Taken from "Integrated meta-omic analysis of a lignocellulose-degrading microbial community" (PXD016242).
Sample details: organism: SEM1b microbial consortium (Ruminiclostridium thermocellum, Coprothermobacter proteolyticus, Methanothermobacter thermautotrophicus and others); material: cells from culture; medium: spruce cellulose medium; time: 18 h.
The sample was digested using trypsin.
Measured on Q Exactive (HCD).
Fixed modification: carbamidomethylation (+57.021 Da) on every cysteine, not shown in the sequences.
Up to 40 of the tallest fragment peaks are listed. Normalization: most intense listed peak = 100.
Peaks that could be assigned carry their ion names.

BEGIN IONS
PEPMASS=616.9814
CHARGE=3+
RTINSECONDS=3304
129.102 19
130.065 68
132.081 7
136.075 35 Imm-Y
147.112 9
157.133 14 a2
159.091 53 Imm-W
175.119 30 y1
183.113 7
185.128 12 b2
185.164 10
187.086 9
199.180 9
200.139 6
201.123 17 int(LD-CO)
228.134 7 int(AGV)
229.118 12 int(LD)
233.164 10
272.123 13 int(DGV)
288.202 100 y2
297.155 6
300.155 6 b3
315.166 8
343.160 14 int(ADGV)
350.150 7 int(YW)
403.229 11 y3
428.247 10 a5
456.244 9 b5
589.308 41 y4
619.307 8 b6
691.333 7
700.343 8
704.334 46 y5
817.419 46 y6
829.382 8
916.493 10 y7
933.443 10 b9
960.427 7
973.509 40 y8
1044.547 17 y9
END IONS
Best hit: IADGVYWAGVLDWDIR, near certain
Molecular formula: C87H125N21O24 | Monoisotopic mass: 1847.9206 Da | Precursor error: +0.9 ppm | Explained intensity: 74% | Cleavages seen: 13 of 15 | Precursor neutral mass: 1847.922 Da | Residues whose order the peaks leave open: I1-A2, G4-V5